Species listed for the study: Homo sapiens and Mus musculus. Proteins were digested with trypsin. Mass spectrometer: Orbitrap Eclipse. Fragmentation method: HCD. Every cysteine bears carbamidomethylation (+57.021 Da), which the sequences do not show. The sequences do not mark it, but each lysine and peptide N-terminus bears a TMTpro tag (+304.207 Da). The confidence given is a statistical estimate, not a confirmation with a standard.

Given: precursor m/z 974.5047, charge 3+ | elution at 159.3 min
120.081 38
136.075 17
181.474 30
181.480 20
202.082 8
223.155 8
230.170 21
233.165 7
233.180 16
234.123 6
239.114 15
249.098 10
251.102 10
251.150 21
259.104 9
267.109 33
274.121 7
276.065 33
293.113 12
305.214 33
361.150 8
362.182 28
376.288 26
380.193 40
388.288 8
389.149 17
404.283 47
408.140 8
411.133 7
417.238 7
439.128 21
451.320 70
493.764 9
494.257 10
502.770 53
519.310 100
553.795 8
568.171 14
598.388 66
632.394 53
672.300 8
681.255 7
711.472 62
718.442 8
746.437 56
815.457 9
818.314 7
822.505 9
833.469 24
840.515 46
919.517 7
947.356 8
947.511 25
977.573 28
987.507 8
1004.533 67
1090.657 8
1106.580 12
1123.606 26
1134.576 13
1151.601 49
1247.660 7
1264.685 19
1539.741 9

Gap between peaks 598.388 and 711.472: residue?
Taking the difference yields 113.084, in agreement with leucine or isoleucine (L/I), residue mass 113.084.

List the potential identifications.
  VDLNSNGFICDYELHELFK [99%]

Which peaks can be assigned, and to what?
b2 = 519.310; y1 = 451.320; b7 = 1004.533; y2 = 598.388; y3 = 711.472; b4 = 746.437; b3 = 632.394; b8 = 1151.601; b1 = 404.283; y4 = 840.515; internal ELH = 380.193; immonium F = 120.081; internal HE = 267.109; whole tag = 305.214; internal CD = 276.065; internal ELH-H2O = 362.182; y5 = 977.573; a1 = 376.288; a8 = 1123.606; b6 = 947.511; b5 = 833.469; internal LH = 251.150; internal CDY = 439.128; b9 = 1264.685; internal ICD = 389.149; immonium Y = 136.075; internal HE-CO = 239.114; internal CDYE = 568.171; b8-NH3 = 1134.576; internal YE = 293.113; internal HE-H2O = 249.098; b5-H2O = 815.457; y4-H2O = 822.505; internal SNG = 259.104; b11 = 1539.741; a4 = 718.442; b7-NH3 = 987.507; internal DYE = 408.140; y6 = 1090.657; internal NS = 202.082; internal LH-CO = 223.155; b9-NH3 = 1247.660; a6 = 919.517; internal IC = 274.121

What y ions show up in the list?
y1, y2, y3, y4, y5 and y6.